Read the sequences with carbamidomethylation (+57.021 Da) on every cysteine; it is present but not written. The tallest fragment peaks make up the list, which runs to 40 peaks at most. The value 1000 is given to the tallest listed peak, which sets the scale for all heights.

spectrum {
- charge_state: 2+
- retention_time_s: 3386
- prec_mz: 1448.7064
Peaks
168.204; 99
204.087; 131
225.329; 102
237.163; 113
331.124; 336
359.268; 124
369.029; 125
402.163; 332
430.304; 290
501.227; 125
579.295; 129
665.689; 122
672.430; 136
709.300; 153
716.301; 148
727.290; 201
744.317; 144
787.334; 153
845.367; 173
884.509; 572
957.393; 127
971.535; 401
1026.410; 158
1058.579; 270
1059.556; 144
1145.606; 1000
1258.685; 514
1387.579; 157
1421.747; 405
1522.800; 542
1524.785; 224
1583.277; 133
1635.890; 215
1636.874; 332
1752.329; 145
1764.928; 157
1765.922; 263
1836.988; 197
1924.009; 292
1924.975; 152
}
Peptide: TNDAVDGATESAELTYISSSPDEIALVK
Estimated confidence: high, 99%
Mods: none
Chemical formula: C123H198N30O50
Monoisotopic mass: 2895.3873 Da
Mass error: +3.8 ppm
Share of listed intensity explained: 66%
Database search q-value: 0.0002
Taxon: Homo sapiens
Measured neutral mass: 2895.398 Da
Residues whose order the peaks leave open: T1-D3, D6-A8, E10-A12, P21-D22, E23-I24, L26-K28
Ions assigned: 359.268 y3; 430.304 y4; 672.430 y6; 884.509 y8; 971.535 y9; 1058.579 y10; 1145.606 y11; 1258.685 y12; 1421.747 y13; 1522.800 y14; 1635.890 y15; 1764.928 y16; 331.124 b3; 402.163 b4; 501.227 b5; 744.317 b8; 845.367 b9; 727.290 b8-NH3; 957.393 b10-NH3; 1765.922 y16 isotope

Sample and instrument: Sample organism: Homo sapiens. Conditions of this sample: strain: HEK-293T; material: cells; genotype: Flag empty vector; treatment: anti-Flag immunoprecipitation; time: 48 h after transfection; extract: Flag M2-agarose pull-down, SDS-PAGE. Protease for the digest: trypsin. Run on Orbitrap Fusion Lumos, fragmented with HCD.